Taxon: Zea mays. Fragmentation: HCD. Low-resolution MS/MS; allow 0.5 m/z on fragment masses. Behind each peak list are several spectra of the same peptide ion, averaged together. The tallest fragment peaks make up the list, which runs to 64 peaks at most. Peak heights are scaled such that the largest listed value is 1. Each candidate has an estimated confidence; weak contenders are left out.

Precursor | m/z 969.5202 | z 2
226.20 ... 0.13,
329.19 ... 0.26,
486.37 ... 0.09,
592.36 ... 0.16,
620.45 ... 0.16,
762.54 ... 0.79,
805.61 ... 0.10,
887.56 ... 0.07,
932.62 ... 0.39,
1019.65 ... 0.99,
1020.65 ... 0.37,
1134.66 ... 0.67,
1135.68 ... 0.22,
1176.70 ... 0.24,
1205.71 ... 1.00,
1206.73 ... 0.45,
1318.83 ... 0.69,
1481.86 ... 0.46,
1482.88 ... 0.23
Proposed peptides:
* KAEQYLADSGLPYTIIR: 99%
Chemical formula: C88H140N22O27
Assigned peaks:
1205.71,y11
1019.65,y9
762.54,y6
1318.83,y12
1134.66,y10
1481.86,y13
1206.73,y11+i
932.62,y8
1020.65,y9+i
329.19,b3
1176.70,b11
1482.88,y13+i
1135.68,y10+i
592.36,a5
620.45,b5
805.61,y14^2